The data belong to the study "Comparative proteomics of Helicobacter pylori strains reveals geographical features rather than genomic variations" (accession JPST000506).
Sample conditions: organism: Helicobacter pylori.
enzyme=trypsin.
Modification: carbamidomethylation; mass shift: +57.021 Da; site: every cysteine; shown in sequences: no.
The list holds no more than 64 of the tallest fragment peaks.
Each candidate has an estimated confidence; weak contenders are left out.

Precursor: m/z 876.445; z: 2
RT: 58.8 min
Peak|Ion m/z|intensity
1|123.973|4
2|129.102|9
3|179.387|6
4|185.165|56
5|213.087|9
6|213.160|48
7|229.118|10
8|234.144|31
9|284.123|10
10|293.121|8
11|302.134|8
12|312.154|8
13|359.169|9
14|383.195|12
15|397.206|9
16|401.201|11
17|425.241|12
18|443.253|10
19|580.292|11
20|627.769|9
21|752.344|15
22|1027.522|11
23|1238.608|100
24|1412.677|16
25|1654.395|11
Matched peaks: y1-H2O 129.102, a2 185.165, b2 213.160, internal-VE 229.118, y2 234.144, internal-ETA-H2O 284.123, internal-ETA 302.134, internal-VETA 401.201, b4-H2O 425.241, b4 443.253, y6 580.292, y8 752.344, y10 1027.522, y12 1238.608
What it could be:
1. IVETAPNFKGDTSSASK	probable, 90%
PTMs: none
Chemical formula: C75H122N20O28
Matched intensity: 77%
Bonds covered: 7 of 16
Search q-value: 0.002
From protein: Elongation factor P (efp, P56004)
Observed mass: 1750.875 Da
Residues whose order the peaks leave open: I1-V2, E3-T4, P6-N7, F8-K9, G10-D11, T12-A15, S16-K17